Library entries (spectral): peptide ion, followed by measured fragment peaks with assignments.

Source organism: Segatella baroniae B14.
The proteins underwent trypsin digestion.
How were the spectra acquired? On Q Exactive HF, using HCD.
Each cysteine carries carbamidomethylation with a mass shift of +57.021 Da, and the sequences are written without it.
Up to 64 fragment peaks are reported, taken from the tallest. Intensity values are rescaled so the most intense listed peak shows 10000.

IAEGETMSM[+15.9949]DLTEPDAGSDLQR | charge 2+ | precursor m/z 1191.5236
175.119 (321) "y1"
185.129 (197) "b2"
258.108 (167) "internal AEG"
288.118 (183) "internal GET"
303.177 (228) "y2"
316.113 (182) "internal EGE"
350.100 (196) "internal SM[+15.9949]D"
387.151 (327) "internal AEGE"
399.150 (214)
416.261 (1077) "y3"
470.183 (173)
488.198 (149)
500.237 (173) "b5"
530.184 (175)
531.289 (340) "y4"
538.255 (179)
582.190 (229)
583.275 (445) "b6-H2O"
601.228 (150)
601.278 (200) "b6"
618.320 (320) "y5"
619.232 (221)
675.344 (1238) "y6"
714.309 (281) "b7-H2O"
732.326 (260) "b7"
746.378 (2834) "y7"
801.348 (207) "b8-H2O"
815.483 (163)
861.409 (389) "y8"
897.282 (160)
940.448 (267) "y9-H2O"
941.434 (290) "y9-NH3"
958.457 (10000) "y9"
1017.406 (155)
1042.453 (162)
1063.409 (208) "b10-H2O"
1069.487 (500) "y10-H2O"
1081.415 (515) "b10"
1087.499 (2433) "y10"
1093.421 (174)
1127.505 (215)
1170.546 (161) "y11-H2O"
1173.566 (173)
1174.583 (231)
1176.501 (170) "b11-H2O"
1188.546 (3120) "y11"
1194.503 (262) "b11"
1277.535 (251) "b12-H2O"
1301.632 (1251) "y12"
1406.575 (245) "b13-H2O"
1416.656 (1562) "y13"
1424.581 (186) "b13"
1499.694 (489) "y14-CH4SO"
1563.695 (711) "y14"
1568.726 (195)
1586.729 (1285) "y15-CH4SO"
1632.707 (198) "y15-H2O"
1650.727 (1610) "y15"
1717.772 (447) "y16-CH4SO"
1781.772 (606) "y16"
1783.737 (148)
1818.813 (372) "y17-CH4SO"
1882.828 (529) "y17"
1884.779 (194)
Match confidence: confident, 99%

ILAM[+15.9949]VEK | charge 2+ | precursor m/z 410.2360
60.364 (112)
69.070 (133)
70.066 (421)
72.081 (914) "immonium V"
74.061 (310)
84.045 (313) "immonium E-H2O"
84.081 (346) "immonium K-NH3"
86.097 (3767) "immonium L/I"
87.056 (398)
88.040 (265)
101.071 (366)
102.055 (583) "immonium E"
103.055 (114)
120.081 (10000)
127.050 (158)
129.103 (325) "y1-H2O"
130.087 (167) "y1-NH3"
133.061 (1343)
136.076 (241)
147.113 (308) "y1"
159.076 (194)
159.092 (403)
169.134 (114)
170.060 (133)
173.056 (858)
175.119 (1154)
186.092 (640)
186.122 (196)
190.082 (475)
197.128 (171)
199.181 (856) "a2"
204.102 (126)
219.079 (146)
227.175 (140) "b2"
231.113 (146)
240.134 (106)
243.108 (146)
249.123 (4092)
257.161 (120)
258.144 (179) "y2-H2O"
274.103 (126)
276.156 (126) "y2"
277.118 (982)
284.106 (162)
291.131 (144)
301.129 (384)
318.151 (109)
334.140 (104)
353.231 (227)
354.213 (459)
371.240 (6738)
375.222 (179) "y3"
412.160 (214)
429.188 (360)
486.265 (147)
522.258 (107) "y4"
529.298 (506) "y5-CH4SO"
535.288 (261)
543.289 (3076)
593.296 (584) "y5"
642.384 (231) "y6-CH4SO"
654.318 (219)
672.331 (1101)
706.380 (303) "y6"
Match confidence: confident, 99%

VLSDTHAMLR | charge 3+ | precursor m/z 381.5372
84.045 (3025)
84.081 (10000)
86.097 (9331) "immonium L/I"
101.071 (1326)
107.049 (1133)
110.072 (1799) "immonium H"
120.081 (1790)
129.066 (891)
129.102 (6235)
130.065 (668)
130.086 (3130)
131.081 (612)
136.076 (1660)
147.044 (1329)
147.113 (5952)
153.102 (2491)
158.092 (527) "y1-NH3"
159.092 (798)
170.060 (705)
175.119 (1315) "y1"
183.149 (1300)
185.165 (2417) "a2"
201.105 (2209)
201.124 (729)
204.135 (1394)
229.100 (1663)
239.114 (574)
242.186 (605)
246.125 (605)
247.106 (820)
248.160 (1171)
260.197 (3518)
261.158 (532)
272.125 (782)
277.153 (549)
288.202 (610) "y2"
303.203 (952)
314.173 (2100) "y5²⁺"
329.633 (819)
347.229 (851)
357.212 (573)
364.696 (2114) "y6²⁺"
373.137 (526)
403.158 (559)
404.166 (615)
419.244 (1046) "y3"
422.211 (789) "y7²⁺"
429.246 (1105)
465.726 (2788) "y8²⁺"
484.125 (525)
490.281 (3621) "y4"
500.217 (619)
501.219 (1066)
502.230 (562)
502.298 (535)
503.122 (628)
522.281 (873)
531.314 (1271)
532.319 (1483)
552.304 (1140)
627.341 (1403) "y5"
663.358 (1920)
665.385 (742)
728.391 (609) "y6"
Match confidence: confident, 99%